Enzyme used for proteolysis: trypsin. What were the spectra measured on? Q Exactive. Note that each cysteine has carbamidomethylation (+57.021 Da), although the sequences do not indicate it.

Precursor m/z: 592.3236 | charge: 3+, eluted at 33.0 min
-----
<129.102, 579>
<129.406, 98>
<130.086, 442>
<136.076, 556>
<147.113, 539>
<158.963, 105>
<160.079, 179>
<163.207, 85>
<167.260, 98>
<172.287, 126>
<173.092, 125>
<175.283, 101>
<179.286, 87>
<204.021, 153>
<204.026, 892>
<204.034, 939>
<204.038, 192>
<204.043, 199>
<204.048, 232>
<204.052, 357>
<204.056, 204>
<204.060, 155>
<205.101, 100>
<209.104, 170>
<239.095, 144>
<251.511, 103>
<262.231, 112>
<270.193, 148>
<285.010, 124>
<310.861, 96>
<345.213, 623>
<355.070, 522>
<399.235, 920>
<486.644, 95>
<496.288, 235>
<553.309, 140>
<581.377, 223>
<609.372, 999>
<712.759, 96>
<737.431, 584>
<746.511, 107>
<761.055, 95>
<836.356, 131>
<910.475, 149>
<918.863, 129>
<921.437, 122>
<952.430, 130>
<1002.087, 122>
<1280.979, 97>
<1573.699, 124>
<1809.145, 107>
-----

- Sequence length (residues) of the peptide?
  15 amino acid residues.

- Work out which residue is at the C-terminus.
  That is lysine (K).

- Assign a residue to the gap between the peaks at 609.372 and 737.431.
  The peaks are 128.059 apart, matching glutamine (Q) with residue mass 128.059.

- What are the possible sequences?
  RLEPLQQTQQHAPTK
Estimated confidence: confident

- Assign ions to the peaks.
  129.10	y1-H2O
130.09	y1-NH3
147.11	y1
270.19	b2
345.21	y3
399.24	b3
496.29	b4
553.31	y5
581.38	a5
609.37	b5
737.43	b6
910.48	y8

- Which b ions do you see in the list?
  b2, b3, b4, b5 and b6.

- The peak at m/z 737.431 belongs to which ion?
  Assignment for m/z 737.431: b6, i.e. the first 6 residues (RLEPLQ), charge 1+.

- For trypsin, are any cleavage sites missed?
  Missed sites: 1, after R1.